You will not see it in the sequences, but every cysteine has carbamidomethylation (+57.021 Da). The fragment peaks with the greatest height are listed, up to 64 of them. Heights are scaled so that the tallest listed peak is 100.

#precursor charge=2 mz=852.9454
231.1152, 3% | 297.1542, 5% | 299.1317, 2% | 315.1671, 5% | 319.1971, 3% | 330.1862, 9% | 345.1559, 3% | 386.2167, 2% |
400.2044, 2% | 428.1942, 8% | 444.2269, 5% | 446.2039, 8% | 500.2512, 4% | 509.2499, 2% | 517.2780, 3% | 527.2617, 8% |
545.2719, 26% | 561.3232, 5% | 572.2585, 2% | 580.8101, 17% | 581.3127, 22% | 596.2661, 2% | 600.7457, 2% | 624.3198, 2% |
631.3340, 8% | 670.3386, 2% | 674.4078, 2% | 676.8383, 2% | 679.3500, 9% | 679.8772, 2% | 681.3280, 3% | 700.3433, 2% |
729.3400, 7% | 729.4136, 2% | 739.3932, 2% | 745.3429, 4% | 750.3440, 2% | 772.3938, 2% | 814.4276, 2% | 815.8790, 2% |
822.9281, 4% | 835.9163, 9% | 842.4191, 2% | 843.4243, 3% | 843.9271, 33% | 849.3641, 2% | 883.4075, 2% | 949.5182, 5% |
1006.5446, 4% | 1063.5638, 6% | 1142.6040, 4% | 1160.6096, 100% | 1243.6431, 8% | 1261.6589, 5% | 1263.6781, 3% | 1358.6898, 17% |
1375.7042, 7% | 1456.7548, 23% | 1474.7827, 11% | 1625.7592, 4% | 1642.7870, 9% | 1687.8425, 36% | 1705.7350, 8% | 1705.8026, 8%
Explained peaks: y3 +TAK at 319.1971 | y5 +EI at 561.3232 | y6 +L at 674.4078 | y9 +SST at 949.5182 | y10 +G at 1006.5446 | y11 +G at 1063.5638 | y12 +P at 1160.6096 | y12(2+) at 580.8101 | y13 +T at 1261.6589 | y13(2+) at 631.3340 | y14 +N at 1375.7042 | y15 +V at 1474.7827 | b2 +VM at 231.1152 | b3 +V at 330.1862 | b4 +N at 444.2269 | b5 +T at 545.2719 | y12-H2O at 1142.6040 | y13-H2O at 1243.6431 | y14-NH3 at 1358.6898 | y14-H2O(2+) at 679.3500 | y15-H2O at 1456.7548 | b5-H2O at 527.2617 | b6-H2O at 624.3198 | a5 at 517.2780 | internal-VNT-H2O at 297.1542 | internal-PGGS at 299.1317 | internal-VNT at 315.1671 | internal-MVN at 345.1559 | internal-MVNT at 446.2039 | y12(2+) iso1 at 581.3127
Candidates:
  VMVNTPGGSSTLEITAK | 99%
Modified residues: none
Intensity explained: 65%
Bond coverage: 10 of 16
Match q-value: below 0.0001
Precursor neutral mass: 1703.876 Da
Order not fixed by the main ion series: V1-M2, S9-T11, E13-I14, T15-K17

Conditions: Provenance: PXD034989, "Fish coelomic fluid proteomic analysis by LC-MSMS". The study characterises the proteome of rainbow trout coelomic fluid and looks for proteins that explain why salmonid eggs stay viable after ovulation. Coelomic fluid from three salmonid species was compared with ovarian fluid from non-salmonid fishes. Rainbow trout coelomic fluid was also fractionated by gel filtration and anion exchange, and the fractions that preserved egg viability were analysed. Digestion protease: trypsin. Instrument: timsTOF Pro.